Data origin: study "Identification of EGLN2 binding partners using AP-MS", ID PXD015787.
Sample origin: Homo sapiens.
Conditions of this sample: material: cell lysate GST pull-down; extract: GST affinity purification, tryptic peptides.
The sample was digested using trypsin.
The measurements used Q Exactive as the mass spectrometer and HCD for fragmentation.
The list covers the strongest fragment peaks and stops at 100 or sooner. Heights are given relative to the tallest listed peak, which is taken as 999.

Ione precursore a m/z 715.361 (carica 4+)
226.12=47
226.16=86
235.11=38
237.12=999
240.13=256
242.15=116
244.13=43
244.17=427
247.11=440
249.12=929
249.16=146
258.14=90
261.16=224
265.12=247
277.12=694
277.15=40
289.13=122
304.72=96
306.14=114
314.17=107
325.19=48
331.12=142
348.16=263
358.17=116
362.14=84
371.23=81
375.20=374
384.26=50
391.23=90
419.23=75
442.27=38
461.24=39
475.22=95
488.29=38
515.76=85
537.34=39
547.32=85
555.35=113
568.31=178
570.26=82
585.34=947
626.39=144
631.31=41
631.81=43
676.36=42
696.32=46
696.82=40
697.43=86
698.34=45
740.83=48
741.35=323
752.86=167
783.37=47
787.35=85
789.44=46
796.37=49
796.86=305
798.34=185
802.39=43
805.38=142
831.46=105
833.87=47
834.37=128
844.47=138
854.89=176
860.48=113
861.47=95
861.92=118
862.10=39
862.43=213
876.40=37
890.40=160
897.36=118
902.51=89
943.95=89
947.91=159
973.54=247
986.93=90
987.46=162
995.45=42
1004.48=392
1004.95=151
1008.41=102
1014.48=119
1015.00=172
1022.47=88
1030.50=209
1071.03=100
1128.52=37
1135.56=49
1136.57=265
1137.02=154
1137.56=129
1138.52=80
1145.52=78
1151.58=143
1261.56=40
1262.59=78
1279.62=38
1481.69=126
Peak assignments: 261.16: y2 +NK, 375.20: y3 +N, 488.29: y4 +I, 585.34: y5 +P, 844.47: y7 +KM, 1151.58: y9 +FC(cam), 1279.62: y10 +Q, 1481.69: y12 +SD, 741.35: y12(2+), 805.38: y13(2+) +Q, 861.92: y14(2+) +L, 1014.48: y17(2+) +AAY, 1071.03: y18(2+) +I, 277.12: b2 +FE, 348.16: b3 +A, 461.24: b4 +L, 831.46: b7 +EKI, 902.51: b8 +A, 973.54: b9 +A, 1137.56: b19(2+), 358.17: y3-17, 568.31: y5-17, 987.46: y8-17, 1262.59: y10-17, 631.81: y10-17(2+), 796.37: y13-18(2+), 796.86: y13-17(2+), 249.12: a2, 235.11: internal AY, 240.13: internal EK-18, 242.15: internal LQ, 249.16: internal YL-28, 258.14: internal EK, 277.15: internal YL, 289.13: internal C(cam)K, 306.14: internal AAY, 314.17: internal EAL, 325.19: internal PIN, 331.12: internal QSD, 371.23: internal LEK, 384.26: internal KIAA, 419.23: internal IAAY, 442.27: internal ALEK, 862.43: y14(2+) iso1
Match: FEALEKIAAYLQSDQFC(cam)KMPINNK
Posterior probability: 0.99
Intensity explained: 52%
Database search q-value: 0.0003
Protein match: Glutathione S-transferase Mu 3 (GSTM3, P21266)
Observed mass: 2857.415 Da